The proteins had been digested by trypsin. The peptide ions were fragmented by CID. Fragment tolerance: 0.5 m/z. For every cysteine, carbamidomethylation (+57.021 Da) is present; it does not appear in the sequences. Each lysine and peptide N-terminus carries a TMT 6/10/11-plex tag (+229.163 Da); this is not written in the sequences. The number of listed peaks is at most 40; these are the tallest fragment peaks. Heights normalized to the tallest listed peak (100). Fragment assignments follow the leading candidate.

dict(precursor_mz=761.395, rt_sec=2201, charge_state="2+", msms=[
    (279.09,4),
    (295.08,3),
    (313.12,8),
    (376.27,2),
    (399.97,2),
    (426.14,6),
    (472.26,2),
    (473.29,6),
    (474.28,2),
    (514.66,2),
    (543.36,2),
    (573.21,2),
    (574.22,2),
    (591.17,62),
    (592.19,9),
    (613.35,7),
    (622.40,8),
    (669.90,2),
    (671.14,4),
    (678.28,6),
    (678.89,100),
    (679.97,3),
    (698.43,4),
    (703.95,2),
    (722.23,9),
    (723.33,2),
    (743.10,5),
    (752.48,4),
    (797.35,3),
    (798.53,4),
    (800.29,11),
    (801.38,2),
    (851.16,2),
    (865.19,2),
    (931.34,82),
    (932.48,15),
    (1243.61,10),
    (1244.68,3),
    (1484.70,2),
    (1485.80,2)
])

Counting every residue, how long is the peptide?
Residue count: 11.

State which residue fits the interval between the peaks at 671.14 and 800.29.
The gap is 129.15, which matches glutamate (E), residue mass 129.04.

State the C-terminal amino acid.
That is phenylalanine (F).

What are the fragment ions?
b6: 931.34
y5: 591.17
b6 M+1: 932.48
b5: 800.29
b9: 1243.61
y5 M+1: 592.19
y6: 722.23
precursor-H2O++: 752.48
b4: 671.14
y2: 279.09
b9 M+1: 1244.68
y7: 851.16
y5-NH3: 574.22
y5-H2O: 573.21
b2: 472.26
b5 M+1: 801.38
y6 M+1: 723.33

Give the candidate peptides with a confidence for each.
LEAQEMPSQLF - almost certain, 99%